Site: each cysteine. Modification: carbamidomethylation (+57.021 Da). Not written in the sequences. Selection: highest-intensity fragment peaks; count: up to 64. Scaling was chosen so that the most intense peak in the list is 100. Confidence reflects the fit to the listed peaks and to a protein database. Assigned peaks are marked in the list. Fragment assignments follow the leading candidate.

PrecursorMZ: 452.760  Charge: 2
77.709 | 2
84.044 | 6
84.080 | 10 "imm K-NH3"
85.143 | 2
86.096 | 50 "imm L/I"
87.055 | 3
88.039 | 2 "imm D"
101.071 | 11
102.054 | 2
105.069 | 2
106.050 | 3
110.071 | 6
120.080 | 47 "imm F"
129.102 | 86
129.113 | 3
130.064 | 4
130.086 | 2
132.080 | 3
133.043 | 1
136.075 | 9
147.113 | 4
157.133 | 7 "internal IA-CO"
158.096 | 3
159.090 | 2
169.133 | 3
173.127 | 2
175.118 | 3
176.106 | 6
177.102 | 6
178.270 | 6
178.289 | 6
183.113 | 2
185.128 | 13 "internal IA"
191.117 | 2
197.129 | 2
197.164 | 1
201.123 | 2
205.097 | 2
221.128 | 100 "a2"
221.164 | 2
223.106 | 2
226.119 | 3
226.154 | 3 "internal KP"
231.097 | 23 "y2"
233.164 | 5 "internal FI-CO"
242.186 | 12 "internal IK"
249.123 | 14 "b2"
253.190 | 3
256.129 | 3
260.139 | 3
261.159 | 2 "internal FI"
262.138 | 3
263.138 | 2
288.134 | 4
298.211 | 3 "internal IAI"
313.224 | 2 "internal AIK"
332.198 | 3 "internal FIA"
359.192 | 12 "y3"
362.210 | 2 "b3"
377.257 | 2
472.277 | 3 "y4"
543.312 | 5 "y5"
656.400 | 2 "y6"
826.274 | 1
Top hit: TFIAIKPD - 0.65
Observed mass: 903.505 Da

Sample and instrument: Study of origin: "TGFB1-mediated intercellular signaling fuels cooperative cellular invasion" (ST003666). The sample analysed here came from Homo sapiens. Conditions of this sample: material: conditioned medium; strain: follower subpopulation. Enzyme: trypsin. Fragmentation was carried out by HCD, with Thermo Orbitrap Fusion Lumos Tribrid as the instrument.